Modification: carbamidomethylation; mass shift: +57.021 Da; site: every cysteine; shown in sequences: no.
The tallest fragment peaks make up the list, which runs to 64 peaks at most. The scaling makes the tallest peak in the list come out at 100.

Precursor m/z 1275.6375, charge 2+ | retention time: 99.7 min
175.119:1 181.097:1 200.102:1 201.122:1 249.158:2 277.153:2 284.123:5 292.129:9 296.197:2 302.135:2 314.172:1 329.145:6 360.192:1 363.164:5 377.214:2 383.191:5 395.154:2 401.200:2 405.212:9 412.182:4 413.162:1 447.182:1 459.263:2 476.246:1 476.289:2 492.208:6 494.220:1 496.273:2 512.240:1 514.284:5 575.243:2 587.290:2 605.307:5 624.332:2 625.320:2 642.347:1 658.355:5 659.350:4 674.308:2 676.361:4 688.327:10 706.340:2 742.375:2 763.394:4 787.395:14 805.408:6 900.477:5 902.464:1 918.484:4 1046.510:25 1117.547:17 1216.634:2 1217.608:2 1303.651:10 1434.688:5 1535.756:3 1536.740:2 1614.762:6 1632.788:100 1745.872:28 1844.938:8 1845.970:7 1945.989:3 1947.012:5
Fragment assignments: 175.119 [y1]; 377.214 [y3]; 676.361 [y6]; 763.394 [y7]; 1046.510 [y10]; 1117.547 [y11]; 1303.651 [y13]; 1434.688 [y14]; 1632.788 [y16]; 1745.872 [y17]; 1844.938 [y18]; 277.153 [b2]; 405.212 [b3]; 476.246 [b4]; 706.340 [b6]; 805.408 [b7]; 918.484 [b8]; 360.192 [y3-NH3]; 658.355 [y6-H2O]; 688.327 [b6-H2O]; 787.395 [b7-H2O]; 900.477 [b8-H2O]; 249.158 [a2]; 200.102 [internal-QA]; 201.122 [internal-TV]; 284.123 [internal-PGE]; 292.129 [internal-YQ]; 302.135 [internal-AET]; 329.145 [internal-QAE]; 363.164 [internal-YQA]; 401.200 [internal-AETV]; 492.208 [internal-YQAE]
Peptide call: IYQAETVLPTMSVAPGESAEVTTR
Posterior probability: 99%
Next best: none
Modifications: none | Calculated monoisotopic mass: 2549.2683 Da | Mass error: -3.1 ppm | Backbone bonds with an ion: 14 of 23 | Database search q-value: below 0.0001 | From protein: Membrane protein insertase YidC (yidC, Q5LW11) | Organism: Ruegeria pomeroyi | Neutral mass: 2549.260 Da

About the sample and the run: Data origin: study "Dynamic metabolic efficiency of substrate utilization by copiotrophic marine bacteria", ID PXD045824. Organisms in this study: Alteromonas macleodii and Ruegeria pomeroyi DSS-3. Sample conditions: strain: DSS-3; material: cells; medium: acetate. Proteins were proteolysed with trypsin. Acquired on Orbitrap Fusion.